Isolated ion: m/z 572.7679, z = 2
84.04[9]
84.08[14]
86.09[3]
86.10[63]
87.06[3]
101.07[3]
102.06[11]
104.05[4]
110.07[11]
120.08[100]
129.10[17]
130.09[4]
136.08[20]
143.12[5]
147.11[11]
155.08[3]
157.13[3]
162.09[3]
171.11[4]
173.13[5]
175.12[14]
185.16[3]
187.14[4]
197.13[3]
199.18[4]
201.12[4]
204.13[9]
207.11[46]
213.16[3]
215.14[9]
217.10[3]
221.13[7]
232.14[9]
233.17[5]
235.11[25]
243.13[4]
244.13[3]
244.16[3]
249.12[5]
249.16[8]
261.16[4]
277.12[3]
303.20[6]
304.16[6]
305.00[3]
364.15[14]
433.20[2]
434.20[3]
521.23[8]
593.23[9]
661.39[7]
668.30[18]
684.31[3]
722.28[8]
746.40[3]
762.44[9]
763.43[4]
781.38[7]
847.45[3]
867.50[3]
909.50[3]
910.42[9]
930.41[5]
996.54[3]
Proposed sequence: SFEIFSSDGR - near certain, 99%
Mods: none
Chemical formula: C50H73N13O18
Monoisotopic mass: 1143.5197 Da
Precursor error: +1.4 ppm
Stretches of unproven order: S1-F2, S7-D8
Identified fragments:
- 84.04: imm(E-H2O)
- 86.10: imm(L/I)
- 102.06: imm(E)
- 120.08: imm(F)
- 175.12: y1+
- 207.11: a2+
- 215.14: internal EI-CO
- 217.10: b2-H2O+
- 232.14: y2+
- 233.17: internal IF-CO
- 235.11: b2+
- 243.13: internal EI
- 249.12: internal FE-CO
- 261.16: internal IF
- 277.12: internal FE
- 364.15: b3+
- 434.20: y4+
- 521.23: y5+
- 668.30: y6+
- 781.38: y7+
- 910.42: y8+

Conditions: Proteolysis was carried out with trypsin. Acquired on Q Exactive HF-X with HCD.